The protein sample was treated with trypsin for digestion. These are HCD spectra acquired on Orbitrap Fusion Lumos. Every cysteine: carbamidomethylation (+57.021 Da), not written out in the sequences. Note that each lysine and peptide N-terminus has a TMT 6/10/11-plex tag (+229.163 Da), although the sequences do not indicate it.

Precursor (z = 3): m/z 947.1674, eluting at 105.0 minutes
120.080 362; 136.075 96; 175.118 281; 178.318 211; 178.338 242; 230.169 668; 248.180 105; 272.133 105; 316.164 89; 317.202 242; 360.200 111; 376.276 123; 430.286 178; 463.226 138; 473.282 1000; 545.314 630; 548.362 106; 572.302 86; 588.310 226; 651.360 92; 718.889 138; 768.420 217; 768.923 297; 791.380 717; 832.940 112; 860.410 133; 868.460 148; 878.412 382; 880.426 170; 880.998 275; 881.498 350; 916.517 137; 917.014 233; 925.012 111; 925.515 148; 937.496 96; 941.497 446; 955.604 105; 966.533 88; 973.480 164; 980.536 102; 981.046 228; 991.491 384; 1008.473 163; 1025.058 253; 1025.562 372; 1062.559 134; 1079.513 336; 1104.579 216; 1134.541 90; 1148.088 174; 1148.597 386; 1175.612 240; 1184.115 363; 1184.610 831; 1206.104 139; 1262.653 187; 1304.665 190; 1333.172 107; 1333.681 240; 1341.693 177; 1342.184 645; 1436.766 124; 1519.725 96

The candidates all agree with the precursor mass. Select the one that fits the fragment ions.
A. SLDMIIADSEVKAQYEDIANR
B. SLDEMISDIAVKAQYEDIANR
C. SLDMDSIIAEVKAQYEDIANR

Best fit: C
Ion types: b and y; matched: 22 for A, 20 for B and 29 for C.

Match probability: 99%
Ion assignments: {"y1": 175.118, "y3": 360.200, "y4": 473.282, "y5": 588.310, "y7": 880.426, "y8": 1008.473, "y9": 1079.513, "y10": 1436.766, "y10++": 718.889, "y11++": 768.420, "y12++": 832.940, "y13++": 868.460, "y14++": 925.012, "y16++": 1025.058, "y18++": 1148.088, "b1": 317.202, "b2": 430.286, "b3": 545.314, "b5": 791.380, "b6": 878.412, "b7": 991.491, "b8": 1104.579, "b9": 1175.612, "b10": 1304.665, "b12++": 880.998, "b13++": 916.517, "b14++": 980.536, "b17++": 1184.115, "b20++": 1333.172, "y2-NH3": 272.133, "b6-H2O": 860.410, "b7-H2O": 973.480, "precursor-NH3+++": 941.497, "immonium Y": 136.075, "intact tag": 230.169, "y11++ iso1": 768.923, "b12++ iso1": 881.498, "b13++ iso1": 917.014, "y14++ iso1": 925.515, "b14++ iso1": 981.046, "y16++ iso1": 1025.562, "y18++ iso1": 1148.597, "b17++ iso1": 1184.610, "b20++ iso1": 1333.681}